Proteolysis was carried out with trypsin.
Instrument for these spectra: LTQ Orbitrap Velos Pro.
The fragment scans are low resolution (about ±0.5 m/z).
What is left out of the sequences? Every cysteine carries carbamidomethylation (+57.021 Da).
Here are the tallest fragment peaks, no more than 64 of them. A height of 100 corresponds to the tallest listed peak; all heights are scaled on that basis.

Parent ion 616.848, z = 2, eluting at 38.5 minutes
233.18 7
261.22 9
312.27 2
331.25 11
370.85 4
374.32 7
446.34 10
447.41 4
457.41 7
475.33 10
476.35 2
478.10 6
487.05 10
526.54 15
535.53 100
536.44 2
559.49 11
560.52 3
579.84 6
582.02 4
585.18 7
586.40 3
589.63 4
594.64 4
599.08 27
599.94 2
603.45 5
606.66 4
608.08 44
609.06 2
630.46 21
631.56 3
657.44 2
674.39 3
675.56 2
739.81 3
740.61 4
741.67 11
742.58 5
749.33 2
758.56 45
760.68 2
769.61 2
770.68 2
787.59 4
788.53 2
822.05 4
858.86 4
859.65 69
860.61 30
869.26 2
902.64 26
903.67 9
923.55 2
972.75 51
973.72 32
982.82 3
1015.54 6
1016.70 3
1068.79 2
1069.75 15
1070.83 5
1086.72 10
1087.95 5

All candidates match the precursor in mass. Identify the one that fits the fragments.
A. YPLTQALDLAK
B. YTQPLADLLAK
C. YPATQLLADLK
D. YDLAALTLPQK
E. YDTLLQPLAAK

Option A: YPLTQALDLAK. Matching b and y ions: 19 for A, 10 for B, 12 for C, 6 for D and 8 for E.

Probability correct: 99%
Interpreted peaks: 233.18 (a2), 261.22 (b2), 331.25 (y3), 374.32 (b3), 446.34 (y4), 457.41 (b4-H2O), 475.33 (b4), 476.35 (b4+i), 487.05 (y9(2+)), 526.54 (y10-H2O(2+)), 535.53 (y10(2+)), 559.49 (y5), 560.52 (y5+i), 603.45 (b5), 608.08 (p-H2O(2+)), 630.46 (y6), 631.56 (y6+i), 657.44 (b6-NH3), 674.39 (b6), 740.61 (y7-H2O), 758.56 (y7), 769.61 (b7-H2O), 787.59 (b7), 788.53 (b7+i), 859.65 (y8), 860.61 (y8+i), 902.64 (b8), 903.67 (b8+i), 972.75 (y9), 973.72 (y9+i), 1069.75 (y10), 1070.83 (y10+i), 1086.72 (b10)